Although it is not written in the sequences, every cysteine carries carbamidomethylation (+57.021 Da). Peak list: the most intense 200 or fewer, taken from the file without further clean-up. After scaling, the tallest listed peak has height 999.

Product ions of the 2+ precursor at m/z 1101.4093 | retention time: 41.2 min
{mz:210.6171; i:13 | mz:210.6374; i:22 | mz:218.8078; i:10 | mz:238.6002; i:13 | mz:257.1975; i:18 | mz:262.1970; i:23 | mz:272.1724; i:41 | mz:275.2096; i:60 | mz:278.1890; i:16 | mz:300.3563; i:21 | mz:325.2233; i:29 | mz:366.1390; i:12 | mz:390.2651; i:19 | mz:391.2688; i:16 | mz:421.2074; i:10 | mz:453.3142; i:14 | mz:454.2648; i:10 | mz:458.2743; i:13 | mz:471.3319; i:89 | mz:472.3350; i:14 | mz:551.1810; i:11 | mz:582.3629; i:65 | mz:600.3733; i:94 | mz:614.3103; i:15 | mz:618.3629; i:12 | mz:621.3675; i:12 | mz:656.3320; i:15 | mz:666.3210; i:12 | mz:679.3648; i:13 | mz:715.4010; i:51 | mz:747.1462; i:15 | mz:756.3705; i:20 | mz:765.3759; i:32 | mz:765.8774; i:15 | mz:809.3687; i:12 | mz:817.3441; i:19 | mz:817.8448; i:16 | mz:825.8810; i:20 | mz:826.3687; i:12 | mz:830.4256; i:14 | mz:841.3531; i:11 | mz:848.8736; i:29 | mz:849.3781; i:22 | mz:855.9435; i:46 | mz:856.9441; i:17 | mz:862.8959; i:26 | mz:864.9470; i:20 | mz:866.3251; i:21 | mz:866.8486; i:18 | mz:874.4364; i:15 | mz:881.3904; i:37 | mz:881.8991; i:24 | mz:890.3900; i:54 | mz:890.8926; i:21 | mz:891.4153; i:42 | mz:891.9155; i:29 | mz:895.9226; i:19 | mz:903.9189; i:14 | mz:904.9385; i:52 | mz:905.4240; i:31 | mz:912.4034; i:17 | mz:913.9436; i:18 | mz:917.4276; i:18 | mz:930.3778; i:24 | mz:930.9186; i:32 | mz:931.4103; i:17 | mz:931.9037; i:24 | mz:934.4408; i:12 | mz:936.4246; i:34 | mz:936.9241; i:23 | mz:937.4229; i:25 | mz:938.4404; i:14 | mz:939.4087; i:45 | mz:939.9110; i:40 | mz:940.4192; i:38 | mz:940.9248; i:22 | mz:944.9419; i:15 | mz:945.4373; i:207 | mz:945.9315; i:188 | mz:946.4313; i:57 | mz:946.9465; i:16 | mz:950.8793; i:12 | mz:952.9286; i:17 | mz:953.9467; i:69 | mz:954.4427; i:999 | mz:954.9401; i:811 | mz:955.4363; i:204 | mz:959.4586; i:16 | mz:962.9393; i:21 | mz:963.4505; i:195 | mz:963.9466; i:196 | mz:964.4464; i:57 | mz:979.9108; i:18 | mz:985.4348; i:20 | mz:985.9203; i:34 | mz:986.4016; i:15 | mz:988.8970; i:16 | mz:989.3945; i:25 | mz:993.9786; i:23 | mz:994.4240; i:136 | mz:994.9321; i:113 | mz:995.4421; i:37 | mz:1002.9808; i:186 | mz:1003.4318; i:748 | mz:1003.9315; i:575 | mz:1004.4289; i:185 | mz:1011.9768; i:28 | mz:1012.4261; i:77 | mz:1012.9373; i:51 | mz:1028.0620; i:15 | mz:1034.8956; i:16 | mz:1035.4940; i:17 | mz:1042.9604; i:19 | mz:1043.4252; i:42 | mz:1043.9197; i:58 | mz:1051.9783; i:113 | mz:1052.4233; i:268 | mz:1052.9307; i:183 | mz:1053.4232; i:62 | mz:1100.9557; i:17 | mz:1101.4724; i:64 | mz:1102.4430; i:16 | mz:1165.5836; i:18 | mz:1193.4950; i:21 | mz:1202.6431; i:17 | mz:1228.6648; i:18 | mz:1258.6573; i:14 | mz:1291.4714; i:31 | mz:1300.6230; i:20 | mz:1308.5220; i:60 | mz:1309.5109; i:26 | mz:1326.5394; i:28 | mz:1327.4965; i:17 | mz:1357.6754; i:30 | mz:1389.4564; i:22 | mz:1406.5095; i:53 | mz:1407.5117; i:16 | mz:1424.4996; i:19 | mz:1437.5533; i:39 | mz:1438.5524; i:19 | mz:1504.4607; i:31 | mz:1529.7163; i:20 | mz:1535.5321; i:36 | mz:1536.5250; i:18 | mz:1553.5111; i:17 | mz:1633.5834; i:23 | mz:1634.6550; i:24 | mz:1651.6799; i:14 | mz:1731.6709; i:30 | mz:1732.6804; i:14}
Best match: GS[Phospho]GGS[Phospho]S[Phospho]GDELREDDEPVKK
Estimated confidence: good
Modified residues: phosphorylation on S2, phosphorylation on S5 and phosphorylation on S6
Precursor error: +3.5 ppm
Matched intensity: 14%
From protein: Hepatoma-derived growth factor-related protein 2 (HDGFL2, Q7Z4V5)
Taxon: Homo sapiens
Precursor neutral mass: 2200.804 Da
Fragment annotation: 1052.42 is prec-98^2+, 1052.93 is prec-98^2+ iso1, 600.37 is y5, 471.33 is y4, 582.36 is y5-18, 1053.42 is prec-98^2+ iso2, 275.21 is y2, 715.40 is y6, 765.38 is y13^2+, 1504.46 is b14-98, 1357.68 is y11, 848.87 is y14^2+, 989.39 is y17^2+, 1389.46 is b13-98, 849.38 is y14^2+ iso1, 1529.72 is y13, 756.37 is y13-18^2+, 1228.66 is y10, 257.20 is y2-18, 959.46 is y8, 765.88 is y13^2+ iso1, 747.15 is b8-98, 830.43 is y7, 472.34 is y4 iso1, 679.36 is y11^2+

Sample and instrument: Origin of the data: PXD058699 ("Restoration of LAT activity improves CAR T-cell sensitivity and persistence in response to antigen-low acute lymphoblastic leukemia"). This one is from Homo sapiens. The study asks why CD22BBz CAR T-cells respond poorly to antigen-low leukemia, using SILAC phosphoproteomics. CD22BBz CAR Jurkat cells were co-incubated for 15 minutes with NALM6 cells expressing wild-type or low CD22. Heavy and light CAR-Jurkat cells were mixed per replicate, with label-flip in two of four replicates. The sample: strain: Jurkat (CD22BBz CAR clone) co-incubated with NALM6; material: cells; time: 15 min co-incubation; extract: phosphopeptides (TiO2 and Fe-NTA enrichment); fraction: high pH fraction 6. The sample was digested using trypsin. Run on Q Exactive HF-X, fragmented with HCD.